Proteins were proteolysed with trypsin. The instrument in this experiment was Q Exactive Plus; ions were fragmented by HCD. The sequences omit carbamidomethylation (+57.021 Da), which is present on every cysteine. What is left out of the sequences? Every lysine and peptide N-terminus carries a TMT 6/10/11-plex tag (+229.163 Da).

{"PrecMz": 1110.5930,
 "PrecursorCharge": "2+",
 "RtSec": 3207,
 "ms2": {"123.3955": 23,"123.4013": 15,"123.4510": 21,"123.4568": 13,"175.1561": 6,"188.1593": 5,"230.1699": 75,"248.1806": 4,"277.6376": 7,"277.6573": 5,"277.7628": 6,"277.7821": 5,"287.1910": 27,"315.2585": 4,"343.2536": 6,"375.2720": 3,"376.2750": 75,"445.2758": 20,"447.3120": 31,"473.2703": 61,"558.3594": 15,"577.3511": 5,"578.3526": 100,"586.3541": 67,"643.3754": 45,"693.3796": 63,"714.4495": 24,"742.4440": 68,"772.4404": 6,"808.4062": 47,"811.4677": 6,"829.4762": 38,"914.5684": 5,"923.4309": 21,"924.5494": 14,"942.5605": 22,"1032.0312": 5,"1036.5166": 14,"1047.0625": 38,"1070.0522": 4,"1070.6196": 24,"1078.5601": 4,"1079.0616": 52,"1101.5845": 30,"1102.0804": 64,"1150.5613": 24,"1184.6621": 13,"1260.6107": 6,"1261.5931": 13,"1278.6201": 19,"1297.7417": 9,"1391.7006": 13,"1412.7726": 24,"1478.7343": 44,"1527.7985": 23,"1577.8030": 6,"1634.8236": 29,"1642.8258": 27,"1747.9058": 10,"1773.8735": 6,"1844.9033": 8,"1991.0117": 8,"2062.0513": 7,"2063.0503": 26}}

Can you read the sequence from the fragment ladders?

Neutral precursor mass: 2219.171 Da, from m/z 1110.5930 at charge 2+.

y ions, from the C-terminus, starting at water plus a proton (19.018):
y1 376.2750: +357.2572 = K(+229.16)
y2 447.3120: +71.0370 = A
y3 578.3526: +131.0406 = M
y4 693.3796: +115.0270 = D
y5 808.4062: +115.0266 = D
y6 923.4309: +115.0247 = D
y7 1036.5166: +113.0857 = L/I
y8 1150.5613: +114.0447 = N
y9 1278.6201: +128.0588 = Q
y10 1391.7006: +113.0805 = L/I
y11 1478.7343: +87.0337 = S
y12 1577.8030: +99.0687 = V
y13 1634.8236: +57.0206 = G
y14 1747.9058: +113.0822 = L/I
Beyond the last y ion, up to the whole peptide (MH+): 472.27 = a gap, perhaps G + W, after taking off the terminal +229.16

b ions, from the N-terminus, starting at a proton (1.007):
b1 287.1910: +286.1837 = G with the terminal +229.16
b2 473.2703: +186.0793 = W
b3 586.3541: +113.0838 = L/I
b4 643.3754: +57.0213 = G
b5 742.4440: +99.0686 = V
b6 829.4762: +87.0322 = S
b7 942.5605: +113.0843 = L/I
b8 1070.6196: +128.0591 = Q
b9 1184.6621: +114.0425 = N
b10 1297.7417: +113.0796 = L/I
b11 1412.7726: +115.0309 = D
b12 1527.7985: +115.0259 = D
b13 1642.8258: +115.0273 = D
b14 1773.8735: +131.0477 = M
b15 1844.9033: +71.0298 = A
MH+ - H2O - last b ion: 357.26 = K(+229.16)

Peptide match GWLGVSIQNLDDDMAK; calc. mass 2219.166 Da. Telling L from I takes more than these masses.

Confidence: firm, 99%
Explained peaks: {"y1": 376.2750, "y2": 447.3120, "y3": 578.3526, "y4": 693.3796, "y5": 808.4062, "y6": 923.4309, "y7": 1036.5166, "y8": 1150.5613, "y9": 1278.6201, "y10": 1391.7006, "y11": 1478.7343, "y12": 1577.8030, "y13": 1634.8236, "y14": 1747.9058, "b1": 287.1910, "b2": 473.2703, "b3": 586.3541, "b4": 643.3754, "b5": 742.4440, "b6": 829.4762, "b7": 942.5605, "b8": 1070.6196, "b9": 1184.6621, "b10": 1297.7417, "b11": 1412.7726, "b12": 1527.7985, "b13": 1642.8258, "b14": 1773.8735, "b15": 1844.9033, "y9-H2O": 1260.6107, "y9-NH3": 1261.5931, "b6-H2O": 811.4677, "b7-H2O": 924.5494, "a2": 445.2758, "a3": 558.3594, "a5": 714.4495, "a7": 914.5684, "parent-H2O++": 1101.5845, "parent-NH3++": 1102.0804, "cleaved tag": 230.1699}